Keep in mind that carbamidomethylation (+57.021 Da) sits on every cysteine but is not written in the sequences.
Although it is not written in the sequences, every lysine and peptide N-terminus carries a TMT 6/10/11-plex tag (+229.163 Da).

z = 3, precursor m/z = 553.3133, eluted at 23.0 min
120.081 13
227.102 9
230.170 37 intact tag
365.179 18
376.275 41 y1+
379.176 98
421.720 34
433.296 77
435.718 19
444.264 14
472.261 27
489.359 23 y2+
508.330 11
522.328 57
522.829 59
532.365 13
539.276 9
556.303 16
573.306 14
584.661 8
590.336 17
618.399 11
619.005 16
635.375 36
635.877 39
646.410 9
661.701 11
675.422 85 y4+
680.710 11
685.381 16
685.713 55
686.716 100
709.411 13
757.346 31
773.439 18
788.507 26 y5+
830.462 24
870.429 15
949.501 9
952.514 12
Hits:
  EEGLPDIDALK, probability 90%
PTMs: only the fixed ones | Formula: C68[13C]8H126N14[15N]2O24 | Theoretical neutral mass: 1656.9340 Da | Mass error: -9.6 ppm | Backbone bonds with an ion: 4 of 10 | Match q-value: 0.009 | Source protein: Uncharacterized protein (CTHT_0054120, G0SBM6) | Position in protein: 61-71 | Protein's organism: Chaetomium thermophilum

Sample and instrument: Species sampled: Thermochaetoides thermophila. Recorded for this sample: strain: CGMCC 3.17990; material: mycelium; medium: CCM medium; time: 3 days growth; temperature: 30, 50 and 55 °C mixed in one TMT set; fraction: 4. Digest: trypsin. Run on Q Exactive Plus, fragmented with HCD.